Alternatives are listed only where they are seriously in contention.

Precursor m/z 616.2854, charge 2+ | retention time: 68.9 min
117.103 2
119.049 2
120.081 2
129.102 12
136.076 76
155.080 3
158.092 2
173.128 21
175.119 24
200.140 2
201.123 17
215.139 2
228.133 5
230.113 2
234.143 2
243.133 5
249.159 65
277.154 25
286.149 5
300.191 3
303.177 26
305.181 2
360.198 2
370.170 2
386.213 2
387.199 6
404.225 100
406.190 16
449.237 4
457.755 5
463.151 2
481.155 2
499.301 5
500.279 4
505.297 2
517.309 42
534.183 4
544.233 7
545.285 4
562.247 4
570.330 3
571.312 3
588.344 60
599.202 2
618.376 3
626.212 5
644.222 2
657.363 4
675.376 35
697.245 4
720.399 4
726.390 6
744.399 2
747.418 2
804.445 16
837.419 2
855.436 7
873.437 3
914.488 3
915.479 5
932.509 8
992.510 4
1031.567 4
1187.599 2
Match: YLEC(triox)SALTQR (fairly confident, 90%)
Formula: C50H82N14O20S; Theoretical neutral mass: 1230.5551 Da; Explained intensity: 71%; Order not fixed by the main ion series: Y1-L2, E3-C4
Annotation: {"imm Y": 136.076, "y1-NH3": 158.092, "y1": 175.119, "internal LT": 215.139, "internal TQ": 230.113, "internal LE": 243.133, "a2": 249.159, "b2": 277.154, "y2-NH3": 286.149, "y2": 303.177, "y3-H2O": 386.213, "y3-NH3": 387.199, "y3": 404.225, "internal LEC(triox)S": 481.155, "y4-H2O": 499.301, "y4-NH3": 500.279, "y4": 517.309, "y5-H2O": 570.330, "y5": 588.344, "b5-H2O": 626.212, "b5": 644.222, "y6-H2O": 657.363, "y6": 675.376, "b6-H2O": 697.245}

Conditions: The sample was sourced from Mus musculus. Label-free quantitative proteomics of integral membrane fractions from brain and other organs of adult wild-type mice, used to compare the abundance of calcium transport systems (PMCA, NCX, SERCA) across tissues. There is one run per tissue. Sample details: genotype: wild type; material: lung; extract: integral membrane fraction (carbonate-extracted); time: adult. Digestion was done with trypsin.